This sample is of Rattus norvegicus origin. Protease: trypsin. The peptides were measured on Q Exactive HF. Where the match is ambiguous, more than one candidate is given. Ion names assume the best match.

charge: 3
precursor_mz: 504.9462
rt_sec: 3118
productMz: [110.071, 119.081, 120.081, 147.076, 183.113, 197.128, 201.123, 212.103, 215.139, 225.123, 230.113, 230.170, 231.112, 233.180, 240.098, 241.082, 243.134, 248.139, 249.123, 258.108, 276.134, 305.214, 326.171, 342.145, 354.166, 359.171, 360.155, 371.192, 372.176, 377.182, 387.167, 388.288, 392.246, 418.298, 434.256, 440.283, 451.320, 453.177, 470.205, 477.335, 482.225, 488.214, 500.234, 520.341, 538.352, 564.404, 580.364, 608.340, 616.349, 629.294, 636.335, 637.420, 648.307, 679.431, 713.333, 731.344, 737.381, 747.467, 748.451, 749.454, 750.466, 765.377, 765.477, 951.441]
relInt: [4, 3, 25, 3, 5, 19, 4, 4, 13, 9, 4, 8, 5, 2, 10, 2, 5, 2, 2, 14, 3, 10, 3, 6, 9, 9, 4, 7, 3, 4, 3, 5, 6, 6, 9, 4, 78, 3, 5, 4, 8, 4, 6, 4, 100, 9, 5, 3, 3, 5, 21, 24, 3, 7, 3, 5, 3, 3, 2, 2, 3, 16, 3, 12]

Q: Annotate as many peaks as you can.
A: 120.08 = imm(F) | 212.10 = int. TQ-H2O | 215.14 = a2 | 225.12 = b2-H2O | 230.11 = int. TQ | 231.11 = int. FT-H2O | 240.10 = int. EQ-H2O | 243.13 = b2 | 248.14 = int. QF-CO | 249.12 = int. FT | 258.11 = int. EQ | 276.13 = int. QF | 305.21 = whole tag | 354.17 = b3-H2O | 359.17 = int. QFT-H2O | 371.19 = int. LEQ | 372.18 = b3 | 377.18 = int. QFT | 451.32 = y1 | 482.23 = b4-H2O | 500.23 = b4 | 520.34 = y2-H2O | 538.35 = y2 | 629.29 = b5-H2O | 637.42 = y3 | 747.47 = y4-H2O | 748.45 = y4-NH3 | 765.48 = y4

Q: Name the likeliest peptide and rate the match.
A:
#1 ELEQFTQVSK(tmtpro) - near certain, 99%

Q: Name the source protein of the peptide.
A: NADH dehydrogenase [ubiquinone] 1 beta subcomplex subunit 10 (Ndufb10, A6HCX0), residues 128 to 137.

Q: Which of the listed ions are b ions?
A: b2, b3 and b4.

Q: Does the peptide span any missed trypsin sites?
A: None present.

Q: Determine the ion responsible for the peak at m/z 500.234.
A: The signal at m/z 500.234 corresponds to b4, namely the first 4 residues (ELEQ), charge 1+.